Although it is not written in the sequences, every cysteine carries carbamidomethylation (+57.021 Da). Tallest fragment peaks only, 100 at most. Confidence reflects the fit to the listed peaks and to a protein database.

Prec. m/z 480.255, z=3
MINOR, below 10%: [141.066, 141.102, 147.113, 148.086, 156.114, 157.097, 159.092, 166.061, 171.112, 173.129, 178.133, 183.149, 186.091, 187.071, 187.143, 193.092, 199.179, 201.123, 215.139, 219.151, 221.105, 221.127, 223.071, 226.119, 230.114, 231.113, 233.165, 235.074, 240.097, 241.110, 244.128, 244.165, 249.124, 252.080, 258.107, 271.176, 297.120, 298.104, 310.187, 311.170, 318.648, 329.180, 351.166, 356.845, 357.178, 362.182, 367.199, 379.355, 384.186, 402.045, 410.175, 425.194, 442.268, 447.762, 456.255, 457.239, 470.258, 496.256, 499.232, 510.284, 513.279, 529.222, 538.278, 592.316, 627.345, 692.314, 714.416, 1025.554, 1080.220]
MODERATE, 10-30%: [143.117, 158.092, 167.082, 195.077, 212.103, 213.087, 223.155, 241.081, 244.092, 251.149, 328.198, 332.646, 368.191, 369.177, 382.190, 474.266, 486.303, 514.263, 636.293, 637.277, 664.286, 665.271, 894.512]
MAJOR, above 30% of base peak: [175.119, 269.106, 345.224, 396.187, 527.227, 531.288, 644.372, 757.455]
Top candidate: QEGVMHLLGEGLR [0.99]
PTMs: none
Elemental formula: C61H103N19O19S
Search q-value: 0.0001
Protein: Ran GTPase-activating protein 1 (MMYC01_202623, A0A175WAI7)
Protein positions: 208-220
Observed mass: 1437.743 Da
Order not fixed by the main ion series: Q1-E2, G3-V4, G11-L12
Assigned peaks: 143.12 -> internal LG-CO | 157.10 -> internal GV | 158.09 -> y1-NH3 | 171.11 -> internal LG | 175.12 -> y1 | 187.07 -> internal EG | 223.16 -> internal HL-CO | 230.11 -> a2 | 240.10 -> b2-H2O | 241.08 -> b2-NH3 | 241.11 -> internal MH-CO | 244.09 -> internal GEG | 251.15 -> internal HL | 258.11 -> b2 | 269.11 -> internal MH | 271.18 -> y2-NH3 | 297.12 -> b3-H2O | 298.10 -> b3-NH3 | 328.20 -> y3-NH3 | 332.65 -> b6-H2O^2+ | 345.22 -> y3 | 357.18 -> internal LGEG | 382.19 -> internal MHL | 396.19 -> b4-H2O | 425.19 -> internal GVMH | 447.76 -> y8^2+ | 456.26 -> y4-H2O | 457.24 -> y4-NH3 | 474.27 -> y4 | 513.28 -> y9^2+ | 514.26 -> y5-NH3 | 527.23 -> b5-H2O | 531.29 -> y5 | 627.35 -> y6-NH3 | 644.37 -> y6 | 664.29 -> b6-H2O | 665.27 -> b6-NH3 | 757.46 -> y7 | 894.51 -> y8 | 1025.55 -> y9

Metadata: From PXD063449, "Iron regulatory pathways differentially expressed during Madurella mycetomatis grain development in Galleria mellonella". The sample was prepared from Madurella mycetomatis. Experimental condition: strain: MM55; material: mycelia; treatment: iron limitation; time: 7 days; medium: iron-deplete yeast nitrogen base with glucose and glutamine, pH 6.5; extract: SDS lysate, FASP tryptic digest. Digestion was done with trypsin. The peptide ions were fragmented by HCD; the mass spectrometer was Q Exactive.